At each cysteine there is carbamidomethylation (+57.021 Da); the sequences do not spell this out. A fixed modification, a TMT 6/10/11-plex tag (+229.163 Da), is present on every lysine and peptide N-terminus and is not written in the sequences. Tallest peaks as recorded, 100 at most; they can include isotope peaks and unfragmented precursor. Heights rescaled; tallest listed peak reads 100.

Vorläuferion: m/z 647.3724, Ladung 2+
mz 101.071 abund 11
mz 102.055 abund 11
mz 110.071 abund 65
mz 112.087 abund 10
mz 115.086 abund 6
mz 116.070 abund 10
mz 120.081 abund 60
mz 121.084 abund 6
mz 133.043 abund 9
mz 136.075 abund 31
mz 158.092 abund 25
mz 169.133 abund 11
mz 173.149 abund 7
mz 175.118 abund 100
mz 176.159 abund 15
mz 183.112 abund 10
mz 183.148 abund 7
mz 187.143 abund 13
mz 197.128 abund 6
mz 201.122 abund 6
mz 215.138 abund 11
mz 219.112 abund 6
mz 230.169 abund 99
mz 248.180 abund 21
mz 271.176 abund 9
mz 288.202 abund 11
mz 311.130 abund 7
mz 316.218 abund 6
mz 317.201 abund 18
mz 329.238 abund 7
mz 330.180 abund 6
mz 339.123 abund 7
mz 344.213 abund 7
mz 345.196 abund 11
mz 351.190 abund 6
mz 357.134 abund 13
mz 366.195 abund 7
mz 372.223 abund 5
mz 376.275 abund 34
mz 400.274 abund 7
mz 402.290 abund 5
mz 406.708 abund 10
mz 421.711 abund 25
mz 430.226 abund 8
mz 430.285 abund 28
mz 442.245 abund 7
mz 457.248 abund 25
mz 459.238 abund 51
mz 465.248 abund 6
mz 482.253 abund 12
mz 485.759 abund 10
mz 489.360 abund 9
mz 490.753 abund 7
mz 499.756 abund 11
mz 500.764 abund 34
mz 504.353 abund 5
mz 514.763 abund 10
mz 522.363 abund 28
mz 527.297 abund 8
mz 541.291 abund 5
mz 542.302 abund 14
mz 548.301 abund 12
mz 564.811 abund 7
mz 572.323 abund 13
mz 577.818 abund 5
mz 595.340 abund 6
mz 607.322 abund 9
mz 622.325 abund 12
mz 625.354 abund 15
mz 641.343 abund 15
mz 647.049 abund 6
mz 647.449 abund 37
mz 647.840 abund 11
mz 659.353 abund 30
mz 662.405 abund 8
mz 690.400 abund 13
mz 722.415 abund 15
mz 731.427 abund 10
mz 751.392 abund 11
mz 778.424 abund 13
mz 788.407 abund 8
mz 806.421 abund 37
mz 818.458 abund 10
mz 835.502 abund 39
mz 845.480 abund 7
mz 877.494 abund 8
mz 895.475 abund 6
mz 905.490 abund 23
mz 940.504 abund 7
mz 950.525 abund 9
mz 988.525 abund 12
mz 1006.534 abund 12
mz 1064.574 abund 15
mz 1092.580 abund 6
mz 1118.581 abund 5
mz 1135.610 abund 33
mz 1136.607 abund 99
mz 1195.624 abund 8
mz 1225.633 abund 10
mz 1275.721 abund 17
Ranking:
- NDISFVTLR (prob. 0.99)
Elemental formula: C55[13C]4H97N14[15N]O17; Precursor mass error: +0.9 ppm; Explained intensity: 38%; Bonds covered: 8 of 8; From protein: Uncharacterized protein (NEMVEDRAFT_v1g242703, A7S410); Taxon: Nematostella vectensis; Measured neutral mass: 1292.730 Da
Matched peaks:
ion	m/z
imm R-NH3	112.087
imm F	120.081
imm F iso1	121.084
y_1-NH3	158.092
y_1	175.118
tag ion	230.169
y_2-NH3	271.176
y_2	288.202
a_1	316.218
b_1	344.213
y_3-NH3	372.223
b_2	459.238
b_3	572.323
b_4-H2O	641.343
b_4	659.353
y_6	722.415
a_5	778.424
b_5-H2O	788.407
b_5	806.421
y_7	835.502
a_6	877.494
b_6	905.490
y_8	950.525
b_7-H2O	988.525
b_7	1006.534

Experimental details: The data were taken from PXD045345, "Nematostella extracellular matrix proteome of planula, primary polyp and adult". Biological source: Nematostella vectensis. Sample details: material: decellularized mesoglea (extracellular matrix). The sample was digested using trypsin. Instrument = Q Exactive.